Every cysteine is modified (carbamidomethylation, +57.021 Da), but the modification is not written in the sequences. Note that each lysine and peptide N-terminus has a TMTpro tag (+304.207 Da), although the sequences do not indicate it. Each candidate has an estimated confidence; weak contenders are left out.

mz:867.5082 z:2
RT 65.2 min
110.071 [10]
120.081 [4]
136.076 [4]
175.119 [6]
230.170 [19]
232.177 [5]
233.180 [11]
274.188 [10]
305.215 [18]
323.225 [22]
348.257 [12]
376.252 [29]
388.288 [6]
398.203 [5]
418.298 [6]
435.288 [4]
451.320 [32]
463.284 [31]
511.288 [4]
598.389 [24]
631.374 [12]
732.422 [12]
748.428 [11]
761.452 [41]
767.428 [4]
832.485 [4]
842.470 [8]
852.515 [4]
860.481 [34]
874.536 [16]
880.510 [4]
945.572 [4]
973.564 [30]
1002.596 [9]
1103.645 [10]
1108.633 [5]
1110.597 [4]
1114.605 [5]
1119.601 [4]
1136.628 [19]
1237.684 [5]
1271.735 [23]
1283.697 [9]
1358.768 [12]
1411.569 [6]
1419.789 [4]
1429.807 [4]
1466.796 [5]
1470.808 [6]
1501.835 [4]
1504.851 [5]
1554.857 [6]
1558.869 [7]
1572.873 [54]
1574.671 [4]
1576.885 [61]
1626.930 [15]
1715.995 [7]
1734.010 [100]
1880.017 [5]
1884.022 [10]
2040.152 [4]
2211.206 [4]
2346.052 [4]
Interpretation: ASPATQIYFK
Assignment confidence: 99%
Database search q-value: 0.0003 | Protein match: Netrin receptor UNC5C (Unc5c, Q761X5) | Position in protein: 85-94 | Measured neutral mass: 1733.002 Da | Residues whose order the peaks leave open: P3-A4
Fragment assignments: 1734.010: parent | 761.452: y3 | 860.481: b6 | 451.320: y1 | 463.284: b2 | 973.564: b7 | 376.252: b1 | 598.389: y2 | 1271.735: y8 | 1136.628: b8 | 305.215: whole tag | 874.536: y4 | 348.257: a1 | 1358.768: y9 | 732.422: b5 | 631.374: b4 | 1103.645: y6 | 1283.697: b9 | 1002.596: y5 | 842.470: b6-H2O | 1108.633: a8 | 398.203: PATQ internal | 435.288: a2 | 1119.601: b8-NH3 | 945.572: a7 | 120.081: imm F | 511.288: PATQI internal | 136.076: imm Y | 832.485: a6

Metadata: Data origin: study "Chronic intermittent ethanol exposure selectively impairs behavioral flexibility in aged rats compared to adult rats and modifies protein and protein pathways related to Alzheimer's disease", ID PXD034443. Organism(s): Rattus norvegicus. Sample conditions: material: hippocampus; time: aged (70 weeks old at start); tmt mix: ethanol gavage and water gavage rats; fraction: 13. Protein cleavage by trypsin. Acquisition was done on Q Exactive HF.